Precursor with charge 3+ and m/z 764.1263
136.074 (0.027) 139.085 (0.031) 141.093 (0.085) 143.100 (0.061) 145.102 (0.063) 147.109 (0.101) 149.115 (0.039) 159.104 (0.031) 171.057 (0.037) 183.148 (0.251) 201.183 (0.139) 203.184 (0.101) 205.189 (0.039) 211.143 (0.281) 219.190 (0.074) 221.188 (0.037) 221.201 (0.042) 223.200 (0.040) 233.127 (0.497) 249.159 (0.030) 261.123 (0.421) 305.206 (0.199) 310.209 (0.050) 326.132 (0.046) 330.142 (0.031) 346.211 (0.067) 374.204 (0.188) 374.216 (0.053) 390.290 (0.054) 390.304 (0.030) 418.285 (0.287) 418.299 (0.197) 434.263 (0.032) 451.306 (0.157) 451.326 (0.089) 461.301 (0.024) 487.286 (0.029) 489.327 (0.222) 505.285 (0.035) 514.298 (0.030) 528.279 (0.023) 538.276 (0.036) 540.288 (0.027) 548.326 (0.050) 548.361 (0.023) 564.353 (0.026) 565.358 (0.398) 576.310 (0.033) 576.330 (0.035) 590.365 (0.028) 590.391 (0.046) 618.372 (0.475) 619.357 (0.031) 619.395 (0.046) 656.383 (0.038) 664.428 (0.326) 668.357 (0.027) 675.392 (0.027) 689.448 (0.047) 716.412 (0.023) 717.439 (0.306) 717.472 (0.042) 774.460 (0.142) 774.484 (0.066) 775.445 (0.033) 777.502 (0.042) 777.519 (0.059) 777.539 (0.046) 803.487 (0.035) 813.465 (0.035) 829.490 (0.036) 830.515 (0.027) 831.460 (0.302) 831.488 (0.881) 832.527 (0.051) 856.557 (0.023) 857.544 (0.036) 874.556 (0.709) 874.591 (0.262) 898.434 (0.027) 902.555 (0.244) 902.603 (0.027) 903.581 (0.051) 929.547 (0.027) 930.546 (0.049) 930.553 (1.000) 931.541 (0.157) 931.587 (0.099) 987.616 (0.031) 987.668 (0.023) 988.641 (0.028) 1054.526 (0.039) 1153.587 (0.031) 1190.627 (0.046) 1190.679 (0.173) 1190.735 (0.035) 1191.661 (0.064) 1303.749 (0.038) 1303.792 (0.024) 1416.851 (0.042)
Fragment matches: y1 +K[+304.2054] 451.326, y2 +N 565.358, y3 +V 664.428, y4 +L 777.519, y5 +P 874.556, y6 +L 987.668, b1 +[+304.2054]-I 418.299, b2 +A 489.327, b3 +E 618.372, b4 +V 717.439, b5 +G 774.460, b6 +G 831.488, b7 +V 930.553, b9 +PY 1190.679, b10 +L 1303.749, b11 +L 1416.851, y2-NH3 548.326, y5-NH3 857.544, b6-H2O 813.465, a1 390.304, a3 590.391, a4 689.448, a6 803.487, a7 902.555, internal LP-CO 183.148, internal LP 211.143, internal PY-CO 233.127, internal PY 261.123, internal PLV 310.209, internal PYL 374.204, internal PYLL 487.286, imm Y 136.074
Sequence: [+304.2054]-IAEVGGVPYLLPLVNK[+304.2054] (0.90)
Modified residues: an iTRAQ 8-plex tag on the N-terminus and an iTRAQ 8-plex tag on K16
Formula: C94[13C]14H180N24[15N]2O27
Monoisotopic mass: 2289.3922 Da
Precursor error: -15.3 ppm
Bond coverage: 14 of 15
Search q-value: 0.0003
Order not shown by the fragments: P8-Y9

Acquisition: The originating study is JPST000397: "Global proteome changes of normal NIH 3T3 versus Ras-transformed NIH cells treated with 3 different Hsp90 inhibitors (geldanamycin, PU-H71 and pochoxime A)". The sample is from Mus musculus. Sample conditions: material: cultured fibroblast cells; time: 24 h treatment; medium: DMEM with 10% fetal bovine serum; mixed in run: normal NIH-3T3 and Ras-transformed NIH-3T3 cells treated with vehicle (DMSO), geldanamycin, PU-H71 or pochoxime A. The proteins underwent trypsin digestion. Mass spectrometer: TripleTOF 5600.